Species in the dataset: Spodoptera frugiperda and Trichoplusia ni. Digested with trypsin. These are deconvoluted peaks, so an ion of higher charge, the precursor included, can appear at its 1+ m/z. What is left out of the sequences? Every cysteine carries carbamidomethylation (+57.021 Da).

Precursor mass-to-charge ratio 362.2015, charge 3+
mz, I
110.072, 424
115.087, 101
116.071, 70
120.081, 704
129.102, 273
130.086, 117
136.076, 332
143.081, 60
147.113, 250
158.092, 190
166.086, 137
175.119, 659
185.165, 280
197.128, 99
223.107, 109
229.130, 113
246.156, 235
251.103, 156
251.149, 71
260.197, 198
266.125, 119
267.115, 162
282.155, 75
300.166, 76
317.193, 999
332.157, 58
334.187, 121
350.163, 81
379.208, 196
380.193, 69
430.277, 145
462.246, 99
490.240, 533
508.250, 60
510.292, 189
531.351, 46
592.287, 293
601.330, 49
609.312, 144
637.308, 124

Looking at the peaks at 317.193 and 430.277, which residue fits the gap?
The residue matching the gap of 113.084 is leucine or isoleucine (L/I), residue mass 113.084.

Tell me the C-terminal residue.
Arginine, R.

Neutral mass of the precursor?
1083.583 Da, the result of (m/z minus 1.00728) times 3.

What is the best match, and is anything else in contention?
* ELHQFLAAR | 99%

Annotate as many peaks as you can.
175.119 = y1 +R; 246.156 = y2 +A; 317.193 = y3 +A; 430.277 = y4 +L; 380.193 = b3 +ELH; 508.250 = b4 +Q; 158.092 = y1-NH3; 229.130 = y2-NH3; 300.166 = y3-NH3; 490.240 = b4-H2O; 637.308 = b5-H2O; 115.087 = int. AA-CO; 143.081 = int. AA; 251.149 = int. LH; 266.125 = int. HQ; 379.208 = int. LHQ; 110.072 = immonium H; 120.081 = immonium F

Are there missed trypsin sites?
No missed cleavages.

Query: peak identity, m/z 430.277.
The m/z 430.277 peak is y4, meaning the last 4 residues (LAAR), charge 1+.

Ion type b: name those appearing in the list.
b3 and b4.

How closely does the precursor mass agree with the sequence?
Theory gives m/z 362.2015; the error is then +0.1 ppm.